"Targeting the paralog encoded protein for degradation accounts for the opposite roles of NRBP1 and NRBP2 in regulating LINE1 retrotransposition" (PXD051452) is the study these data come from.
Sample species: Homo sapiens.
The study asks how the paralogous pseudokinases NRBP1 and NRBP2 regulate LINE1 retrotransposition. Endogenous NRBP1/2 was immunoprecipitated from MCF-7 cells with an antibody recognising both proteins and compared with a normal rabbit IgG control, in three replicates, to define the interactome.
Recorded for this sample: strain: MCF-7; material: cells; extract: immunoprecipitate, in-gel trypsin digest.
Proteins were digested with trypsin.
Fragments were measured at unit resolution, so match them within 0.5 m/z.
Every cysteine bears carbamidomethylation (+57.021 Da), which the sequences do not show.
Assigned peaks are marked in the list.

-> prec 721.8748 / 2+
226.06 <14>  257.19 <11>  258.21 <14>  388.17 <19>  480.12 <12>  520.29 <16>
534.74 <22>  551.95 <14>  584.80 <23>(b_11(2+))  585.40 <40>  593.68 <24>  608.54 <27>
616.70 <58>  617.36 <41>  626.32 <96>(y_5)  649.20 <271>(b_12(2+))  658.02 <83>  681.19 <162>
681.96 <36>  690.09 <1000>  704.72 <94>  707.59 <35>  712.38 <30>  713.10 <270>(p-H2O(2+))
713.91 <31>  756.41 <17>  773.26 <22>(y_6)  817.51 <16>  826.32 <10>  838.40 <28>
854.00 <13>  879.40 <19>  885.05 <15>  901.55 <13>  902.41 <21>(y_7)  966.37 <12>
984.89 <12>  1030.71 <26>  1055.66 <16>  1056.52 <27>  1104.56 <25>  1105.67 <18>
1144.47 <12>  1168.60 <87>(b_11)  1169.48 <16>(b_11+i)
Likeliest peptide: LGGANKEM(ox)THLQK (confidence 0.99)
Elemental formula: C60H103N19O20S
Precursor error: +0.2 ppm
Share of listed intensity explained: 28%
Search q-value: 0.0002
Protein's organism: Homo sapiens